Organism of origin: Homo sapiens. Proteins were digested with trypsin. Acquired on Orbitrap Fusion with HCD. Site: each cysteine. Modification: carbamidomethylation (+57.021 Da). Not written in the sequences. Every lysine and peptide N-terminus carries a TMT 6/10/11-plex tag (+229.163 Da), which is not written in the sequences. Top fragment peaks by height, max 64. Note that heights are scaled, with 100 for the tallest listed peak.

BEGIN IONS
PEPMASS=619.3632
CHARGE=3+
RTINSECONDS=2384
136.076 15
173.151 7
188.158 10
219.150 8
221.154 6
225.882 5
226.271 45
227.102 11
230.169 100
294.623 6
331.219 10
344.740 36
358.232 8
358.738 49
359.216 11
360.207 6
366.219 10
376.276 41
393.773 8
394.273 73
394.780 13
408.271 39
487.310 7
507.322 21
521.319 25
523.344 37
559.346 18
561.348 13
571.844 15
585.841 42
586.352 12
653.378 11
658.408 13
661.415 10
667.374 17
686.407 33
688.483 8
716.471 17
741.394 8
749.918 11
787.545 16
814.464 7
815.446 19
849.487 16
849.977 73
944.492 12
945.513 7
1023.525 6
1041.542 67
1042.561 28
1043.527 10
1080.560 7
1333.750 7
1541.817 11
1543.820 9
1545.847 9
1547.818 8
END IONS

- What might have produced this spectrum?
  EKVPEEYFK - 0.99

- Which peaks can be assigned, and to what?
  imm(Y) (136.076), PE internal (227.102), intact tag (230.169), a1 (331.219), b2²⁺ (358.738), b1 (359.216), y1 (376.276), b3²⁺ (408.271), b5²⁺ (521.319), y2 (523.344), b6²⁺ (585.841), b7²⁺ (667.374), y3 (686.407), a2 (688.483), b2 (716.471), a3 (787.545), y4 (815.446), y5 (944.492), y6-H2O (1023.525), y6 (1041.542), b7 (1333.750)